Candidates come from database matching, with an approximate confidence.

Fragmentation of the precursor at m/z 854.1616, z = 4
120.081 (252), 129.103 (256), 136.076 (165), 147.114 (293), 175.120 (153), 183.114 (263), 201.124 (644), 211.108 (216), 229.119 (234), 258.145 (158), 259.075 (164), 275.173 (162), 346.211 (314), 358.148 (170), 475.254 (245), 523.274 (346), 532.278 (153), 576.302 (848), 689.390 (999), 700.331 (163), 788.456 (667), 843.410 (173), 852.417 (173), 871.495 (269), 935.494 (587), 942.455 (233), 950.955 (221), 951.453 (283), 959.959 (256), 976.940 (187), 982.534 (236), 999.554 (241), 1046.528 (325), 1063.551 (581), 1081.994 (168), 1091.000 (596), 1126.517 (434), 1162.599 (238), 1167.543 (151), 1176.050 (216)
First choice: EVEGELERKELEFDTNM[+15.9949]DAVQM[+15.9949]VITEAQK [99%]
Modified residues: oxidation on M17 and oxidation on M22 | Formula: C143H233N37O55S2 | Precursor error: +4.6 ppm | Share of listed intensity explained: 86% | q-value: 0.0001 | Protein match: Laminin subunit gamma-2 (LAMC2, Q13753) | Protein's organism: Homo sapiens | Neutral mass: 3412.617 Da
Fragment ions: 120.081 -> imm(F), 129.103 -> y1-H2O, 147.114 -> y1, 201.124 -> a2, 211.108 -> b2-H2O, 229.119 -> b2, 258.145 -> y2-NH3, 275.173 -> y2, 346.211 -> y3, 475.254 -> y4, 523.274 -> y9-H2O^2+, 532.278 -> y9^2+, 576.302 -> y5, 689.390 -> y6, 788.456 -> y7, 843.410 -> b14-H2O^2+, 852.417 -> b14^2+, 871.495 -> y8-CH4SO, 935.494 -> y8, 942.455 -> b8, 950.955 -> b16-H2O^2+, 951.453 -> b16-NH3^2+, 959.959 -> b16^2+, 999.554 -> y9-CH4SO, 1046.528 -> y9-NH3, 1063.551 -> y9, 1081.994 -> b18-H2O^2+, 1091.000 -> b18^2+, 1126.517 -> b19^2+, 1167.543 -> b20-NH3^2+, 1176.050 -> b20^2+

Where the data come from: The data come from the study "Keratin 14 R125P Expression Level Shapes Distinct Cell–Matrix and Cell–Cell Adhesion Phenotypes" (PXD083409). The sample material stems from Homo sapiens. Conditions of this sample: material: integrin adhesion complexes from keratinocytes; time: 72 h culture; extract: DTBP-crosslinked integrin adhesion complex isolation, in-gel trypsin digestion. Protein cleavage by trypsin. Mass spectrometer: Q Exactive HF.